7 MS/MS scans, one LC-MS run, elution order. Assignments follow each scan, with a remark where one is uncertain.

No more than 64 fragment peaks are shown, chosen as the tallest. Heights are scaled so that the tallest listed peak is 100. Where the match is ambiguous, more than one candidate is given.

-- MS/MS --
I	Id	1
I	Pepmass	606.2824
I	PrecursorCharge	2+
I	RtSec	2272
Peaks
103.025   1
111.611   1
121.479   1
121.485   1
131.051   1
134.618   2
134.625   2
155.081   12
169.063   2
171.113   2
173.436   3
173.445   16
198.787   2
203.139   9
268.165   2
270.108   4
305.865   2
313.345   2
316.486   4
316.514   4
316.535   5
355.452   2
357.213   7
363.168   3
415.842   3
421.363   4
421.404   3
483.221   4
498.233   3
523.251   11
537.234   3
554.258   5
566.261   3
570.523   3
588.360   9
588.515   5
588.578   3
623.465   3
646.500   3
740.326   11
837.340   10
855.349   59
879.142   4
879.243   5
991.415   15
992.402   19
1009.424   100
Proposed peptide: [Gln->pyro-Glu]-QKENAGEDPGLA
Confidence: 90%
Alternatives: -
Peaks accounted for:
internal PG: 155.081
internal GL: 171.113
y2: 203.139
internal PGL: 268.165
internal DPG: 270.108
y4: 357.213
b4: 483.221
b5-NH3: 537.234
b5: 554.258
b7: 740.326
b8-H2O: 837.340
b8: 855.349
b10-H2O: 991.415
b10-NH3: 992.402
b10: 1009.424

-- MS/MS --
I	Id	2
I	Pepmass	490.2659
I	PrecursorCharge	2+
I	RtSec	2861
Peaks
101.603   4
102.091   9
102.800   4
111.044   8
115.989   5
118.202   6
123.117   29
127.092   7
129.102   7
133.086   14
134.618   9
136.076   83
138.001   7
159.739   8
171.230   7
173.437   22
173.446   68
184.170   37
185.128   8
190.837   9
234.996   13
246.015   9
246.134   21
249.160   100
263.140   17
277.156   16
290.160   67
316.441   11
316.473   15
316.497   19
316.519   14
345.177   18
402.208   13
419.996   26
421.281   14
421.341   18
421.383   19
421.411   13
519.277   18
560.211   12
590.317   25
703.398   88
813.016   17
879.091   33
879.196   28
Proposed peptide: unidentified

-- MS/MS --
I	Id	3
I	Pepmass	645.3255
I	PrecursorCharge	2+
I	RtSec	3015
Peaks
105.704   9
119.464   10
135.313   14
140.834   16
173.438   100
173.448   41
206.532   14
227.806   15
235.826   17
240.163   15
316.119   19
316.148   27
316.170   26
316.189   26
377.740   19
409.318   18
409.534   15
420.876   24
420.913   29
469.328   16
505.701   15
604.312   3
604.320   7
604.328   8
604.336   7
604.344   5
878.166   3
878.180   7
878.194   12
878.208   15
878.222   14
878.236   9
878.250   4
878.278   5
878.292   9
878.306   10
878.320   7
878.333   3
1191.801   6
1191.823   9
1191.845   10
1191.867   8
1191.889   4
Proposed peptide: unassigned

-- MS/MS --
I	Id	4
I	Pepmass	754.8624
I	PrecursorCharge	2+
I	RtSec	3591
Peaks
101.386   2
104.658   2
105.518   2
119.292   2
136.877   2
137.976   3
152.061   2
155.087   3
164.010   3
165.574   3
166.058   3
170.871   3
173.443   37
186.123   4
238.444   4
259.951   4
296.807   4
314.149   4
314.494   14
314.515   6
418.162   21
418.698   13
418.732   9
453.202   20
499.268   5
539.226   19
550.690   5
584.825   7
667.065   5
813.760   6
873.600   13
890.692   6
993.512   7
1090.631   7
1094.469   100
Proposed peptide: unidentified

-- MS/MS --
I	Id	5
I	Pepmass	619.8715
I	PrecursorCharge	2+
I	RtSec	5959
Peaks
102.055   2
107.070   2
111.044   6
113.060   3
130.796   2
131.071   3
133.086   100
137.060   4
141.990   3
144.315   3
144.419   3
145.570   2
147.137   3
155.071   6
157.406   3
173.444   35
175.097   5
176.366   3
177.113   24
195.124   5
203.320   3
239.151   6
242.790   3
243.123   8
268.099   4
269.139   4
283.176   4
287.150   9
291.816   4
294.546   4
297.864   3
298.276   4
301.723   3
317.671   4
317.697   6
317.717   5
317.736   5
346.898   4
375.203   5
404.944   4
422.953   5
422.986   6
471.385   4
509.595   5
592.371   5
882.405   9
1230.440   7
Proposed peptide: no confident match

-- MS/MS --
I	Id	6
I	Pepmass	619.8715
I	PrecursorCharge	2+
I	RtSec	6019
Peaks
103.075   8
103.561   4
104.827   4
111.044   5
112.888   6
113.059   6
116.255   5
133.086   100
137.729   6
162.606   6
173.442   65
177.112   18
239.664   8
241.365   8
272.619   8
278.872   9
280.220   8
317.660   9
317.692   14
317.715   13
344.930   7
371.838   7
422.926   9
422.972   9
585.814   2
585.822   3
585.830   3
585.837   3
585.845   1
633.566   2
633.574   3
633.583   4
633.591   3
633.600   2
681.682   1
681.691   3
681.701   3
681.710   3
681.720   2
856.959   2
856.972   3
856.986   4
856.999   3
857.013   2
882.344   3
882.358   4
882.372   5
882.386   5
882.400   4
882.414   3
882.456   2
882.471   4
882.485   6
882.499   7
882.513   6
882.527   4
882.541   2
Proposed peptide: no peptide assigned

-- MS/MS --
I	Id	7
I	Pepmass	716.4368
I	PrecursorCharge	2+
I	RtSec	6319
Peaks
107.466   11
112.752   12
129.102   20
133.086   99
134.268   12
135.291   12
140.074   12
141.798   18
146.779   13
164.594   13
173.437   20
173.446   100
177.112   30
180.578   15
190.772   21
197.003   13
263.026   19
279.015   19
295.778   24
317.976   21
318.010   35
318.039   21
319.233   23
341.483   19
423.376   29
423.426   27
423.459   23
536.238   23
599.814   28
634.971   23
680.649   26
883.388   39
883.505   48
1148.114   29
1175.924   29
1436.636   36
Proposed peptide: no peptide assigned

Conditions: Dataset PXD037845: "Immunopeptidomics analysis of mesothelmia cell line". The sample comes from Homo sapiens. Sample preparation did not include digestion with a protease. Instrument for these spectra: Orbitrap Fusion.